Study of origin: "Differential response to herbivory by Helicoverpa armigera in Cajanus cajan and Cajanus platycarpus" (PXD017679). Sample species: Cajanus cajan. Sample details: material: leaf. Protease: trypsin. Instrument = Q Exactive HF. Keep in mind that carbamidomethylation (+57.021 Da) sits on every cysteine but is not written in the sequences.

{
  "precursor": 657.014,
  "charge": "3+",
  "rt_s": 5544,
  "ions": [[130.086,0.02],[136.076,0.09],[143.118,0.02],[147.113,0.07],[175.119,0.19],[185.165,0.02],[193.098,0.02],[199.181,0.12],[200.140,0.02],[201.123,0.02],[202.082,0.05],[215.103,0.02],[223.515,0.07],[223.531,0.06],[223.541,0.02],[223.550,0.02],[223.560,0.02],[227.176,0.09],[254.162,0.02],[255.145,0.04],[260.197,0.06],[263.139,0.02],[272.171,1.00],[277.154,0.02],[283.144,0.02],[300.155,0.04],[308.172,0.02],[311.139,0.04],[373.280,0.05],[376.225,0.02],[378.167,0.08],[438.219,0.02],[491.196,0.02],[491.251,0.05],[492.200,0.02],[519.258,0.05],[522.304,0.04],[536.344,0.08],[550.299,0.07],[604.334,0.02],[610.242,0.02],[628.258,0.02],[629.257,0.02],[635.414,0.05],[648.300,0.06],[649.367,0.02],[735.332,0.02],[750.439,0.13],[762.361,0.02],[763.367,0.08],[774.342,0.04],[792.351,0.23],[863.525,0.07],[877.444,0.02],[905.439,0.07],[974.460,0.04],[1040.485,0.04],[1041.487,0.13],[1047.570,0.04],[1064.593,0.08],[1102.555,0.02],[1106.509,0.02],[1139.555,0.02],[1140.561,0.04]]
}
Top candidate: KGDFAESGISNLDVYLLK, near certain
Chemical formula: C89H141N21O29
Explained intensity: 36%
Bonds covered: 12 of 17
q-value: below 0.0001
Protein: Cyclin delta-3 (KK1_013136, A0A151TID8)
Position in protein: 163-180
Organism: Cajanus cajan
Observed mass: 1968.020 Da
Order not shown by the fragments: K1-A5, S10-N11
What each peak is:
147.113: y1
260.197: y2
373.280: y3
536.344: y4
635.414: y5
750.439: y6
863.525: y7
1064.593: y9
519.258: b5
648.300: b6
735.332: b7
792.351: b8
905.439: b9
1106.509: b11
130.086: y1-NH3
1047.570: y9-NH3
283.144: b3-H2O
774.342: b8-H2O
974.460: b10-H2O
877.444: a9
376.225: internal VYL
378.167: internal DVY
491.251: internal LDVY
136.076: imm Y